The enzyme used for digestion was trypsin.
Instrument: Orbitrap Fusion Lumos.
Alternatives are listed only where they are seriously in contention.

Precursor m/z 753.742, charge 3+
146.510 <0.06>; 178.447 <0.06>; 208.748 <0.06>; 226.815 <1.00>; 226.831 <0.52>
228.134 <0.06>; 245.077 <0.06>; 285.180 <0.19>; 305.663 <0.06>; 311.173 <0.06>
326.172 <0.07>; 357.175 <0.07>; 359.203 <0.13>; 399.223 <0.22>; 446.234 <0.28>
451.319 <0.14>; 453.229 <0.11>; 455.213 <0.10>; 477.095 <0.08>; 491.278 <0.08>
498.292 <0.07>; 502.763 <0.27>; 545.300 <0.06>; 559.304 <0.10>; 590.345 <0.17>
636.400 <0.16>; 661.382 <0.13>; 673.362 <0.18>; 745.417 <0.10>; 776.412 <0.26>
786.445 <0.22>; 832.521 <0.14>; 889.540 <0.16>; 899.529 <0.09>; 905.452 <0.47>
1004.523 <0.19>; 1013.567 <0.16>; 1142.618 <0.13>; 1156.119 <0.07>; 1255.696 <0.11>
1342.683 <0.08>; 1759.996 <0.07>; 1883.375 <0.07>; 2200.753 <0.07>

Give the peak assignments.
internal NL = 228.13, internal DE = 245.08, internal LEN = 357.18, y3 = 359.20, y4 = 446.23, b2 = 491.28, y5 = 545.30, b3 = 590.35, b4 = 661.38, y6 = 673.36, b5 = 776.41, y7 = 786.45, y8 = 899.53, b6 = 905.45, b7 = 1004.52, y9 = 1013.57, y10 = 1142.62, y11 = 1255.70, b10-H2O = 1342.68

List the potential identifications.
[+304.2071]-DAVADEVLENLLQVSPSR (very high, 99%)

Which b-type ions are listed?
b2, b3, b4, b5, b6 and b7.

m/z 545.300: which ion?
The identity of the m/z 545.300 peak is y5: the last 5 residues (VSPSR), charge 1+.

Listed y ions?
y3, y4, y5, y6, y7, y8, y9, y10 and y11.

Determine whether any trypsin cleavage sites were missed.
No missed cleavages.